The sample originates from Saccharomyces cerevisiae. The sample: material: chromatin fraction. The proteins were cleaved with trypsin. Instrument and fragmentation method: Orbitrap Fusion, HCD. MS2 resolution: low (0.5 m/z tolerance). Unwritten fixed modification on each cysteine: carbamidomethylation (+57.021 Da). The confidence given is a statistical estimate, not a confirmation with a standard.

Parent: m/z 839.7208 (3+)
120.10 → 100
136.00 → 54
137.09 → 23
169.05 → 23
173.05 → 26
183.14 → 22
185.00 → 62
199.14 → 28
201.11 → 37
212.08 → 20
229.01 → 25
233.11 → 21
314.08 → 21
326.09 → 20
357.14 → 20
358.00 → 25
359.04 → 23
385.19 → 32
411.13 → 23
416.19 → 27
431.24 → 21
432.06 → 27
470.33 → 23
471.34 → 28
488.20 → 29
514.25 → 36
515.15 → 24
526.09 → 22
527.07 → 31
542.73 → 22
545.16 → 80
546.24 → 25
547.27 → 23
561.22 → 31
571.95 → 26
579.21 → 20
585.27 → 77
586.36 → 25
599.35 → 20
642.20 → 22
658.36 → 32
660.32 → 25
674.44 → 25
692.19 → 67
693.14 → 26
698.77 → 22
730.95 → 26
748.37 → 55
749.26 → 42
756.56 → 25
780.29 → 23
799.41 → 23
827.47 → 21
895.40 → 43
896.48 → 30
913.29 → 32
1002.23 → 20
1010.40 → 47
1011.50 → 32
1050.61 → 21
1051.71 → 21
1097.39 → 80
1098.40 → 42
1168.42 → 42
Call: ISSQEFPNFADLASDFYAEAER[Label:13C(6)15N(4)]
Certainty: 99%
Molecular formula: C106[13C]6H159N23[15N]4O39
Calculated monoisotopic mass: 2516.1371 Da
Error: +1.4 ppm
Explained intensity: 56%
Protein match: Midasin (MDN1, Q12019)
Species: Saccharomyces cerevisiae
Measured neutral mass: 2516.141 Da
Residues the ladder does not order: I1-S2, S3-Q4, P7-A10, D11-L12
Assignments: 185.00 y1 | 314.08 y2 | 385.19 y3 | 514.25 y4 | 585.27 y5 | 748.37 y6 | 895.40 y7 | 1010.40 y8 | 1097.39 y9 | 1168.42 y10 | 698.77 y12++ | 913.29 y16++ | 1051.71 y18++ | 201.11 b2 | 416.19 b4 | 545.16 b5 | 692.19 b6 | 183.14 b2-H2O | 173.05 a2 | 120.10 imm(F) | 136.00 imm(Y) | 546.24 b5 iso1 | 586.36 y5 iso1 | 693.14 b6 iso1 | 896.48 y7 iso1 | 1011.50 y8 iso1 | 1098.40 y9 iso1